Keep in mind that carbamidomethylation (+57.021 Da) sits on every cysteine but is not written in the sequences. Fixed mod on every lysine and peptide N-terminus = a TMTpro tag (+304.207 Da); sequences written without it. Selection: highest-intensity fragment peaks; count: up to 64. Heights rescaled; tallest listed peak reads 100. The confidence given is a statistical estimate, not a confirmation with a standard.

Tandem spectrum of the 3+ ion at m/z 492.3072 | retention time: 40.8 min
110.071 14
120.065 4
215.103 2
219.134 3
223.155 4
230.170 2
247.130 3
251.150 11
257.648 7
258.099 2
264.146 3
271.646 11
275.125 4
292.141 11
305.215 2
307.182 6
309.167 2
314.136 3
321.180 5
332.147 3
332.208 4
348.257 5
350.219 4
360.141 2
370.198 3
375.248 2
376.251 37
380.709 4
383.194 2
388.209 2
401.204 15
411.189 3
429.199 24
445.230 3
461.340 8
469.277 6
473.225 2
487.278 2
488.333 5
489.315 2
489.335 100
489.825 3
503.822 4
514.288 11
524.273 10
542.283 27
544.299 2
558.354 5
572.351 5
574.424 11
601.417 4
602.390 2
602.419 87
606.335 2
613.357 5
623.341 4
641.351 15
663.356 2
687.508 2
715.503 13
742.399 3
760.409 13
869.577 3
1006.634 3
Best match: ALLLPGHHLVT (0.99)
Modifications: only the fixed ones
Formula: C63[13C]7H116N16[15N]2O16
Error: +0.4 ppm
Explained intensity: 78%
Cleavages seen: 10 of 10
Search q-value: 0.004
Protein match: Staphylococcal nuclease domain-containing protein 1 (Snd1, Q78PY7)
Taxon: Mus musculus
Neutral mass: 1473.900 Da
Order taken from the database: none
Interpreted peaks:
ion	m/z
immonium H	110.071
y1	120.065
y2	219.134
internal-HL-CO	223.155
internal-HH-CO	247.130
internal-HL	251.150
internal-HH	275.125
internal-PGH	292.141
tag ion	305.215
internal-GHH	332.147
a1	348.257
internal-HLV	350.219
b1	376.251
y7(2+)	380.709
internal-HHL	388.209
internal-PGHH	429.199
internal-GHHL	445.230
a2	461.340
y4	469.277
internal-HHLV	487.278
b2	489.335
b7(2+)	503.822
internal-PGHHL	542.283
b8(2+)	572.351
a3	574.424
b3	602.419
y5	606.335
internal-PGHHLV	641.351
y6	663.356
a4	687.508
b4	715.503
y7-H2O	742.399
y7	760.409
b6	869.577
b7	1006.634

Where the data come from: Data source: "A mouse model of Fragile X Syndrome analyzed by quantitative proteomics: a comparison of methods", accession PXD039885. Sample from Mus musculus. Conditions of this sample: material: cerebellum; tmt mix: wild type and Fmr1 knockout. Enzymatic digestion was performed using trypsin. Note that the data were acquired on Orbitrap Eclipse with HCD fragmentation.